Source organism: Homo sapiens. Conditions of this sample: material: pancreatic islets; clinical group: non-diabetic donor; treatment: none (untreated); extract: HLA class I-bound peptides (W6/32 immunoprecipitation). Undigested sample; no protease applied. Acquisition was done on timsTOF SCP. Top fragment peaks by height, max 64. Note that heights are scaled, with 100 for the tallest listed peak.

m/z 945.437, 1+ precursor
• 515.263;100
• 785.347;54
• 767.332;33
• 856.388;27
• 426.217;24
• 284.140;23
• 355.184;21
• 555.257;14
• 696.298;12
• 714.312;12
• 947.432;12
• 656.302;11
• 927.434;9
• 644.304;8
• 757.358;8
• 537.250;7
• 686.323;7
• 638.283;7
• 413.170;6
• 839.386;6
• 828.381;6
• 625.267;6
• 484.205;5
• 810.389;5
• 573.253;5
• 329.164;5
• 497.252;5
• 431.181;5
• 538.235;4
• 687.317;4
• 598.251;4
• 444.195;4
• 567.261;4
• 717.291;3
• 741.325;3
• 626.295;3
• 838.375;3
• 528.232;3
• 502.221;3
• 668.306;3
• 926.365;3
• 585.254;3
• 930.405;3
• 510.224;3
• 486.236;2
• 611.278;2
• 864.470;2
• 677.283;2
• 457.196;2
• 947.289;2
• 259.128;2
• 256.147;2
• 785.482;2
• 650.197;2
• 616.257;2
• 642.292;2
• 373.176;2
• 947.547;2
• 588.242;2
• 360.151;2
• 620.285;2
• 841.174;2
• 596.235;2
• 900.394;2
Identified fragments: 515.263 y5+, 644.304 y6+ +E, 431.181 b4+, 528.232 b5+ +P, 714.312 b6+ +W, 785.347 b7+ +A, 856.388 b8+ +A, 626.295 y6-H2O+, 413.170 b4-H2O+, 510.224 b5-H2O+, 696.298 b6-H2O+, 767.332 b7-H2O+, 838.375 b8-H2O+, 686.323 a6+, 757.358 a7+, 828.381 a8+, 256.147 internal PW-CO, 284.140 internal PW, 329.164 internal WAA, 355.184 internal PWA, 426.217 internal PWAA, 457.196 internal ETEP, 687.317 a6+ isotope
Potential peptides: {"AETEPWAAA": "very strong"}
Chemical formula: C42H60N10O15; Calculated monoisotopic mass: 944.4240 Da; Intensity explained: 69%; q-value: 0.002; Protein match: Large proline-rich protein BAG6 (BAG6, P46379); Stretches of unproven order: A1-T3